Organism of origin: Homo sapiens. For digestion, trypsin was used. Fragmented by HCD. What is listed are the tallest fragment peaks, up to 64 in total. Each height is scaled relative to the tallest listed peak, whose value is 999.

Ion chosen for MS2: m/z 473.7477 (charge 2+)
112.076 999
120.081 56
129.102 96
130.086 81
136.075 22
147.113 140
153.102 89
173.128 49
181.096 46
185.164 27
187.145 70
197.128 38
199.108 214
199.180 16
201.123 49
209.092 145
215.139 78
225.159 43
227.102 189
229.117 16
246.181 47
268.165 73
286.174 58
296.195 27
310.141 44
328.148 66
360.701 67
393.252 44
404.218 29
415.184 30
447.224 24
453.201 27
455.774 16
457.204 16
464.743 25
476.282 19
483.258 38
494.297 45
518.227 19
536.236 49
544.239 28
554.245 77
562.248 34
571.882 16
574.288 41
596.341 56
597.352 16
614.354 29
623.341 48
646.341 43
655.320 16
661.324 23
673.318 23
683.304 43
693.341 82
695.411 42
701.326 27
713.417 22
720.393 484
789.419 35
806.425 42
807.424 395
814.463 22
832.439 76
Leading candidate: (ac)-PSPETFVK
P(correct): 99%
Chemical formula: C44H67N9O14
Intensity explained: 71%
Backbone bonds with an ion: 7 of 7
Protein's organism: Homo sapiens
Observed mass: 945.481 Da
Assignments:
147.113: y1
246.181: y2
393.252: y3
494.297: y4
623.341: y5
720.393: y6
360.701: y6(2+)
807.424: y7
404.218: y7(2+)
227.102: b2
453.201: b4
554.245: b5
129.102: y1-18
130.086: y1-17
476.282: y4-18
789.419: y7-18
209.092: b2-18
536.236: b5-18
683.304: b6-18
112.076: a1
199.108: a2
464.743: parent-18(2+)
310.141: internal PET-18
328.148: internal PET
415.184: internal SPET
574.288: internal PETFV
120.081: imm. F